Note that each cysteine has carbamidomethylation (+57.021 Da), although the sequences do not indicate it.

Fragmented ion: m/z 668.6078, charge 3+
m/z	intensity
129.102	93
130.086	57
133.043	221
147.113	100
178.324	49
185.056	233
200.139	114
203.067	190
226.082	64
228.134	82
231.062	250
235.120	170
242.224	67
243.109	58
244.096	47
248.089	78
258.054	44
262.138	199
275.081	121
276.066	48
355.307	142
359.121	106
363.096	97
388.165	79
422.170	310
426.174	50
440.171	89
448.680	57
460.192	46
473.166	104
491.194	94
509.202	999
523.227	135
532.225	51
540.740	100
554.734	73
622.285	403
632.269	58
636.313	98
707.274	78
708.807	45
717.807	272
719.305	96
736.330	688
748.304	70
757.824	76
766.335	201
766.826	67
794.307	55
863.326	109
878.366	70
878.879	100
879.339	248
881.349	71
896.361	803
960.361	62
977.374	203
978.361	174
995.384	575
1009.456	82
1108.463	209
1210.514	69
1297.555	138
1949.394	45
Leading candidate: DDQNPHSSNICNISCDK
Certainty: firm, 99%
Mods: only the fixed ones | Molecular formula: C77H122N26O33S2 | Calculated monoisotopic mass: 2002.8109 Da | Precursor error: -4.7 ppm | Share of listed intensity explained: 88% | From protein: Alpha-lactalbumin (LALBA, P00711) | Residues: 82-98 | Taxon: Bos taurus | Measured neutral mass: 2002.802 Da
What each peak is: 509.20 [y4], 896.36 [y7], 736.33 [y6], 995.38 [b9], 622.29 [y5], 422.17 [y3], 717.81 [y12^2], 231.06 [b2], 879.34 [y7-NH3], 133.04 [C(cam) immonium], 1108.46 [b10], 977.37 [b9-H2O], 766.34 [y13^2], 262.14 [y2], 203.07 [a2], 978.36 [b9-NH3], 235.12 [PH internal], 1297.56 [y11], 523.23 [PHSSN internal], 275.08 [CN internal], 200.14 [NI-CO internal], 863.33 [b8-H2O], 359.12 [b3], 473.17 [b4], 878.88 [y15-NH3^2], 147.11 [y1], 636.31 [PHSSNI internal], 363.10 [SCD internal], 719.31 [y6-NH3], 491.19 [y4-H2O], 129.10 [y1-H2O], 440.17 [y7-NH3^2], 228.13 [NI internal], 1009.46 [y8], 388.17 [NIC internal], 707.27 [b6], 757.82 [y13-NH3^2], 554.73 [b10^2], 881.35 [b8], 748.30 [b13^2], 1210.51 [y10], 243.11 [QN internal], 448.68 [y7^2], 130.09 [y1-NH3], 794.31 [b7], 426.17 [HSSN internal], 276.07 [CD internal], 708.81 [y12-H2O^2]

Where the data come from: Source species: Homo sapiens. The sample: strain: HEK293T; material: cell lysate immunoprecipitate; genotype: Flag-DCLK1 overexpression; extract: co-immunoprecipitation. Digestion was done with trypsin. Fragmentation: HCD; instrument: Q Exactive Plus.